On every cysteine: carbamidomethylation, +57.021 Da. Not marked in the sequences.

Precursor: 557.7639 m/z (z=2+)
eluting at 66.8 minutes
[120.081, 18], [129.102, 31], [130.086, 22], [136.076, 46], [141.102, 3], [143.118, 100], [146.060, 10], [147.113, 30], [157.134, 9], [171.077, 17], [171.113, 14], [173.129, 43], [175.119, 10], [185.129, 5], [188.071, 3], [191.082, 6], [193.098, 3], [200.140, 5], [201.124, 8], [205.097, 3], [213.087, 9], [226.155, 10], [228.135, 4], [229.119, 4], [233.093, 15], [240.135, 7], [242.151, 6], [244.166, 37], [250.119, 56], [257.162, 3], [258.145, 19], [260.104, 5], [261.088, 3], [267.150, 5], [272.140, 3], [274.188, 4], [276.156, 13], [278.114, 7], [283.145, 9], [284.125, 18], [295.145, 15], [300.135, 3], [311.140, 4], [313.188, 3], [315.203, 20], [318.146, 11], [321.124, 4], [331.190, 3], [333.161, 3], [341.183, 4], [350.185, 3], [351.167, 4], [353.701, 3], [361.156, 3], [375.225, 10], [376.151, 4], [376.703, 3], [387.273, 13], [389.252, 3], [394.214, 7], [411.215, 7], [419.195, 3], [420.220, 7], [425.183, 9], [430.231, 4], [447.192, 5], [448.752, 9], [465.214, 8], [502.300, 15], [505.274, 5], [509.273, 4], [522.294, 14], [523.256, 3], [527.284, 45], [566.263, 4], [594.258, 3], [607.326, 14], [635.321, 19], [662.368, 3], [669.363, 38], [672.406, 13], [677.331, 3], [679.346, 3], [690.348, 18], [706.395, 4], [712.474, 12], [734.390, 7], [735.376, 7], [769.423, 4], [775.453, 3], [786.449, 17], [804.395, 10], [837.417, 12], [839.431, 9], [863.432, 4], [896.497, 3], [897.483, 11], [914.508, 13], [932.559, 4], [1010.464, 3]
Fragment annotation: 120.081 [Imm-F], 129.102 [y1-H2O+], 130.086 [y1-NH3+], 136.076 [Imm-Y], 147.113 [y1+], 226.155 [y2-H2O+], 244.166 [y2+], 250.119 [a2+], 260.104 [b2-H2O+], 261.088 [b2-NH3+], 278.114 [b2+], 284.125 [int. PDA], 315.203 [y3+], 376.151 [int. YPD], 425.183 [b3+], 430.231 [y4+], 447.192 [int. YPDA], 509.273 [y5-H2O+], 527.284 [y5+], 690.348 [y6+], 837.417 [y7+]
Peptide call: NYFYPDAPK 99%
Share of listed intensity explained: 36%
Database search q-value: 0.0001
Taxon: Fusobacterium nucleatum
Measured neutral mass: 1113.513 Da
Apparently also in the isolation window: SIQNGIDIVR, charge 2, m/z 557.82; its peaks: 175.119 [y1+], 201.124 [b2+], 274.188 [y2+], 387.273 [y3+], 502.300 [y4+], 672.406 [y6+], 786.449 [y7+], 914.508 [y8+]

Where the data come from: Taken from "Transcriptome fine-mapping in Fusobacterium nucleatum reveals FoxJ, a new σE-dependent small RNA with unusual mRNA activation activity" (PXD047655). The origin of the sample is Fusobacterium nucleatum subsp. nucleatum ATCC 23726. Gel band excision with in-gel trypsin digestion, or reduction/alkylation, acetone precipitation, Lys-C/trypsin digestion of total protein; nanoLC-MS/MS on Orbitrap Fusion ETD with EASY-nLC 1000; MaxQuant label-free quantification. Peptides were produced with trypsin as the protease. Fragmentation: HCD; instrument: Orbitrap Fusion.